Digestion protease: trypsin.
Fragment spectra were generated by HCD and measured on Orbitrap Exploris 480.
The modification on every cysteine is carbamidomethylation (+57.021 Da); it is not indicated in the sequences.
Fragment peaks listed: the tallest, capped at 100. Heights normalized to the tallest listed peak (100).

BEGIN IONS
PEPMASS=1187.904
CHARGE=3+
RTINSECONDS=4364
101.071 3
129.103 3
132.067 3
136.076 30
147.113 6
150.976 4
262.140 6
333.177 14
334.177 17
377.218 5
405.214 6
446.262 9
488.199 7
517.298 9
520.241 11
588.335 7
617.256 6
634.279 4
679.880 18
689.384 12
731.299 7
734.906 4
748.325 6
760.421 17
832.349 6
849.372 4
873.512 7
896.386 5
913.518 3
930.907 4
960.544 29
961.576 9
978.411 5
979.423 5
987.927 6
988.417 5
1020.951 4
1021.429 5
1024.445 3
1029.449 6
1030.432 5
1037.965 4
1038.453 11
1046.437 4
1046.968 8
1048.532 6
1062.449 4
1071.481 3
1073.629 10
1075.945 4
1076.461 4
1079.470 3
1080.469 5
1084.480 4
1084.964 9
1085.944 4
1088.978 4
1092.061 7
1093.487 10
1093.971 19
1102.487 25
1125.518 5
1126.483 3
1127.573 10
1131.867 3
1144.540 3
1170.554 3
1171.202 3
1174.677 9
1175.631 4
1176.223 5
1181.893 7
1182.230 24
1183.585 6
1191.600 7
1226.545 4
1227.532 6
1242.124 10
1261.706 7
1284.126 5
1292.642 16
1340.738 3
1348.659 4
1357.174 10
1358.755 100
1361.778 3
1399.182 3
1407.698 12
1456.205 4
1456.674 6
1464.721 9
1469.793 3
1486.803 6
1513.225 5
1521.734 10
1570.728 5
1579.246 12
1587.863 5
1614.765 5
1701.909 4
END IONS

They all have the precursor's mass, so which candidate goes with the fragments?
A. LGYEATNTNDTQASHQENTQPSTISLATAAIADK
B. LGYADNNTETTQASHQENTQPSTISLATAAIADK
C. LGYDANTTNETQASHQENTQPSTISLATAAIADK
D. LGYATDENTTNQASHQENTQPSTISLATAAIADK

Answer: B, LGYADNNTETTQASHQENTQPSTISLATAAIADK.

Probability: 0.99
Ion assignments: y14 at 1358.755, imm Y at 136.076, y10 at 960.544, b20²⁺ at 1102.487, prec-NH3³⁺ at 1182.230, b20-NH3²⁺ at 1093.971, y14²⁺ at 679.880, b3 at 334.177, y8 at 760.421, y25²⁺ at 1292.642, y3 at 333.177, y27²⁺ at 1407.698, y7 at 689.384, y30²⁺ at 1579.246, b5 at 520.241, b19²⁺ at 1038.453, y29²⁺ at 1521.734, y26²⁺ at 1357.174, b20-H2O²⁺ at 1093.487, y11 at 1073.629, y24²⁺ at 1242.124, y22²⁺ at 1127.573, y5 at 517.298, y28²⁺ at 1464.721, y12 at 1174.677, y4 at 446.262, y21²⁺ at 1092.061, y9 at 873.512, y6 at 588.335, prec-H2O³⁺ at 1181.893, y23²⁺ at 1191.600, b7-NH3 at 731.299, y13 at 1261.706, y15 at 1486.803, y20²⁺ at 1048.532, b19-H2O²⁺ at 1029.449, b4 at 405.214, y1 at 147.113, b8-NH3 at 832.349, y2 at 262.140, b18²⁺ at 987.927, b7 at 748.325, b6-NH3 at 617.256, y30-NH3²⁺ at 1570.728, y16 at 1587.863, b18-NH3²⁺ at 979.423, b9 at 978.411, y25-NH3²⁺ at 1284.126, y31²⁺ at 1614.765, a4 at 377.218, y29-NH3²⁺ at 1513.225, b17²⁺ at 930.907, b6 at 634.279, y26-NH3²⁺ at 1348.659, y17 at 1701.909, b8 at 849.372, y15-H2O²⁺ at 734.906, b10-NH3 at 1062.449, y28-NH3²⁺ at 1456.205, y1-H2O at 129.103, y15-NH3 at 1469.793, b10 at 1079.470, y27-NH3²⁺ at 1399.182, y14-H2O at 1340.738, imm Q at 101.071